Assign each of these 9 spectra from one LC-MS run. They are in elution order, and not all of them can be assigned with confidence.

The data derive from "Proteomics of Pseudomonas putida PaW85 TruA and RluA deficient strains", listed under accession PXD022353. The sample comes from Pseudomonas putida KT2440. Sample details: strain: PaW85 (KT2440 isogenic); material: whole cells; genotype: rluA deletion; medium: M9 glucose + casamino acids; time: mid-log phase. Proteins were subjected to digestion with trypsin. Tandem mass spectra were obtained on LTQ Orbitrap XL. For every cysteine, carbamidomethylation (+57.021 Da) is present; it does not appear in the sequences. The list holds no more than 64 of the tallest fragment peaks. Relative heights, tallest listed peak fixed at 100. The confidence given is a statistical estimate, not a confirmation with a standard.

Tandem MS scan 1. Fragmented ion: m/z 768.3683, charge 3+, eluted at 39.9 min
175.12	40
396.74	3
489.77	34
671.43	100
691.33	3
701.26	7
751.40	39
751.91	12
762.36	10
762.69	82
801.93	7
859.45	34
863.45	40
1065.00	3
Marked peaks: y1 +R = 175.12; y6^2+ = 396.74; y8^2+ +GE = 489.77; y13^2+ = 751.40; y14^2+ +T = 801.93; y15^2+ +D = 859.45; b6 = 701.26; b19^2+ = 1065.00; p-H2O^3+ = 762.36; p-NH3^3+ = 762.69
ID: MTESHDTPITPDGEARPHRR
Match confidence: high, 90%
Lower-ranked matches: -

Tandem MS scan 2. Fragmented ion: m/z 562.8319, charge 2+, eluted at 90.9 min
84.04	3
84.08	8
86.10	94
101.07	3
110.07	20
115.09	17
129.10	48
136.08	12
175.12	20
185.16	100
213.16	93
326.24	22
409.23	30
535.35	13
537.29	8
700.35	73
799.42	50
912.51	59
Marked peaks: y1 +R = 175.12; y3 +PH = 409.23; y4 +Q = 537.29; y5 +Y = 700.35; y6 +V = 799.42; y7 +I = 912.51; b2 +LV = 213.16; b3 +I = 326.24; a2 = 185.16; Q-NH3 immonium = 84.04; L/I immonium = 86.10; Q immonium = 101.07; H immonium = 110.07; Y immonium = 136.08
ID: LVIVYQPHR
Match confidence: very high, 99%
Lower-ranked matches: -

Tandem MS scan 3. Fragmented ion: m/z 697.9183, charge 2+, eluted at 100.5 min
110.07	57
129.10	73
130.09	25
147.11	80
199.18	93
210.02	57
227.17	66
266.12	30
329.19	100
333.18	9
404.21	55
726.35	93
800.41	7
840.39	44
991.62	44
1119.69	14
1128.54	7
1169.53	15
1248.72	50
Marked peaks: y1 +K = 147.11; y3 +GE = 333.18; y4 +A = 404.21; y8 = 800.41; b2 +IL = 227.17; b9 = 991.62; b11 +AG = 1119.69; b12 +E = 1248.72; y1-H2O = 129.10; y1-NH3 = 130.09; a2 = 199.18
ID: ILLVRPAVEAGEK
Match confidence: very high, 99%
Lower-ranked matches: -

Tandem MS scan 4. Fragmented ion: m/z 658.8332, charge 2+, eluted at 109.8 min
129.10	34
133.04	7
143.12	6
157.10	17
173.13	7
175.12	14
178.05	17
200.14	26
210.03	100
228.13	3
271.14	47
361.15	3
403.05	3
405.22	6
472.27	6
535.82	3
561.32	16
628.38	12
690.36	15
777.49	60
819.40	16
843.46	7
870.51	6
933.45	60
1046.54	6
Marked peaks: y1 +R = 175.12; y3 +MV = 405.22; y5 +GV = 561.32; y6 +E = 690.36; y7 +E = 819.40; y8 +N = 933.45; b2 +GV = 157.10; b3 +N = 271.14; a2 = 129.10; NI-CO internal = 200.14; NI internal = 228.13
ID: GVNINEEGVMVR
Match confidence: very high, 99%
Lower-ranked matches: -

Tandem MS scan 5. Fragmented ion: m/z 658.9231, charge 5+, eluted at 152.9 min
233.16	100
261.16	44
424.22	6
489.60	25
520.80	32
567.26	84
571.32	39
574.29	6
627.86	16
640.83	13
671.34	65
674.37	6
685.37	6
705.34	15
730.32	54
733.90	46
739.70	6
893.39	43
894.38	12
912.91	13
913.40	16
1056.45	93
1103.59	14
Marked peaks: y6 = 574.29; y7 +P = 671.34; y11^2+ = 520.80; y12^2+ +T = 571.32; y13^2+ +L = 627.86; y14^2+ +D = 685.37; y15^2+ +P = 733.90; y15^3+ = 489.60; b12^2+ = 705.34; b16^2+ = 912.91; b16^2+ isotope = 913.40
ID: FDRDLKDSAVFDEDGNPDLTAGLKPDGIGGR
Match confidence: high, 90%
Lower-ranked matches: -
Likely interfering peptide: FLYYYPYCK [z=2] - b2 = 261.16; b3 = 424.22; y4 = 567.26; y5 = 730.32; y6 = 893.39; y7 = 1056.45

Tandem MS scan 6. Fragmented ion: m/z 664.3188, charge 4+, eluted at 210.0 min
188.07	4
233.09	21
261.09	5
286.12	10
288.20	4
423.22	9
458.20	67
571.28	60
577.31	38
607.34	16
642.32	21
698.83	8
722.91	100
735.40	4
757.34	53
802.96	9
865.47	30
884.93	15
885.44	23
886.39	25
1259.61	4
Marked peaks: y3 +FEK = 423.22; y5 +AL = 607.34; y6 +Q = 735.40; y15^2+ = 884.93; b4 = 458.20; b5 +I = 571.28; b6 +A = 642.32; b7 +D = 757.34; b8 +E = 886.39; b11 +PYI = 1259.61; b12^2+ +H = 698.83; y15^2+ isotope = 885.44
ID: REGDIADEPYIHYAASMQALFEK
Match confidence: high, 90%
Lower-ranked matches: -

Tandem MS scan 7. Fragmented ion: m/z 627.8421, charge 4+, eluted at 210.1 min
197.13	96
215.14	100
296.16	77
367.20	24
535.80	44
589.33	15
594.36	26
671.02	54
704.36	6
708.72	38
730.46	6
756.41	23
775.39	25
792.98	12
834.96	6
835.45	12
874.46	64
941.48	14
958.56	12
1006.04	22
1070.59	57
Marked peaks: y5 = 589.33; y6 +D = 704.36; y7 +A = 775.39; y8 +V = 874.46; y10 +PV = 1070.59; y10^2+ = 535.80; y15^2+ = 834.96; y19^2+ = 1006.04; y19^3+ = 671.02; y20^3+ +L = 708.72; b3-H2O = 296.16; b4-H2O = 367.20; a2 = 215.14; PV internal = 197.13; y15^2+ isotope = 835.45
ID: EIAALGGDISKFVHPVVADALTER
Match confidence: high, 90%
Lower-ranked matches: -

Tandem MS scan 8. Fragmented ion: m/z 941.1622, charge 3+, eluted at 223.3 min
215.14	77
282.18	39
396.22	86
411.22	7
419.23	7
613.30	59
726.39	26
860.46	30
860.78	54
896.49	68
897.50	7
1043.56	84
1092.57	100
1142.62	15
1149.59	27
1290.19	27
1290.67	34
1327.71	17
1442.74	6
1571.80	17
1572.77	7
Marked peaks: y5 = 419.23; y7 +GH = 613.30; y8 +I = 726.39; y10 +GL = 896.49; y11 +F = 1043.56; y12 +V = 1142.62; y14 +GQ = 1327.71; y15 +D = 1442.74; y16 +E = 1571.80; y22^2+ = 1092.57; y23^2+ +N = 1149.59; y26^2+ +PAL = 1290.19; y26^3+ = 860.46; b4 = 411.22; a2 = 215.14; IPA internal = 282.18; PALN internal = 396.22
ID: EIPALNPTSLTIEDGQVFGLIGHSGAGK
Match confidence: high, 90%
Lower-ranked matches: -

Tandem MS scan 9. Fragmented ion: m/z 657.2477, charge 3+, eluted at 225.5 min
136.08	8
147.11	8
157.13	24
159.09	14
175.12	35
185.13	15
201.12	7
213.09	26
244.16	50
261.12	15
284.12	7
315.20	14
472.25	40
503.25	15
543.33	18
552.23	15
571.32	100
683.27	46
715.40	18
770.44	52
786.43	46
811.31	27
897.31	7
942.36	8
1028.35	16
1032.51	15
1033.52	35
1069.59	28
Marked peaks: y1 +R = 175.12; y4 +MMD = 552.23; y5 +M = 683.27; y6 +Q = 811.31; y7 +M = 942.36; b7 = 897.31; b8 +M = 1028.35
ID: RMDMM(ox)ESMMQMMMDR
Match confidence: very low, 35%
Lower-ranked matches: RMDM(ox)MESMMQMMMDR (very low, 25%); RM(ox)DMMESMMQMMMDR (very low, 20%); RMDMMESM(ox)MQMMMDR (very low, 5%)
Localization is not certain.